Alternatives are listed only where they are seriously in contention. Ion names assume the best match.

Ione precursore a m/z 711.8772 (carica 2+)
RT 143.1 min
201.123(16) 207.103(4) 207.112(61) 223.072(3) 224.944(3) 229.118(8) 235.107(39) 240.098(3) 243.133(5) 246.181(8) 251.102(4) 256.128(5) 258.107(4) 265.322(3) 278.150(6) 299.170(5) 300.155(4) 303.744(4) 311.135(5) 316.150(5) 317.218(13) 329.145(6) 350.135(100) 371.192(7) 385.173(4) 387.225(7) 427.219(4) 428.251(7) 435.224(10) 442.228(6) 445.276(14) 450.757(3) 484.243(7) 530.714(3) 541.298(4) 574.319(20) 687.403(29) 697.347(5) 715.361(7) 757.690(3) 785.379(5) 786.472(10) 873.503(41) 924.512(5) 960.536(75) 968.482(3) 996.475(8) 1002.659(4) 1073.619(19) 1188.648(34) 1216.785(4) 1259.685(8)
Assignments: b3 = 350.135 | y9 = 960.536 | a2 = 207.112 | y8 = 873.503 | b2 = 235.107 | y11 = 1188.648 | y6 = 687.403 | y5 = 574.319 | y10 = 1073.619 | internal-LS = 201.123 | y4 = 445.276 | y3 = 317.218 | y7 = 786.472 | y12 = 1259.685 | internal-DL = 229.118 | y2 = 246.181 | y4-NH3 = 428.251 | internal-LSSV = 387.225 | internal-IEQ = 371.192 | internal-EQA = 329.145 | internal-IEQA = 442.228 | internal-IE = 243.133 | internal-EQA-H2O = 311.135 | internal-QAV = 299.170 | internal-DLS = 316.150 | internal-ADL = 300.155 | internal-EQ = 258.107 | internal-EQ-H2O = 240.098
Candidate peptides: {"YADLSSVIEQAVK": "99%"}
Modifications: none
Monoisotopic mass: 1421.7402 Da
Precursor error: -0.3 ppm
Explained intensity: 83%
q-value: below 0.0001
Protein: 3-methyl-2-oxobutanoate hydroxymethyltransferase (panB, Q8KCS2)

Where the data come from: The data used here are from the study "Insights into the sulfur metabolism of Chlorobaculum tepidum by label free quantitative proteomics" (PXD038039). Biological source: Chlorobaculum tepidum TLS. The sample: material: whole cell lysate; time: 40 hours post incubation. The proteins were cleaved with trypsin. The experiment used HCD for fragmentation.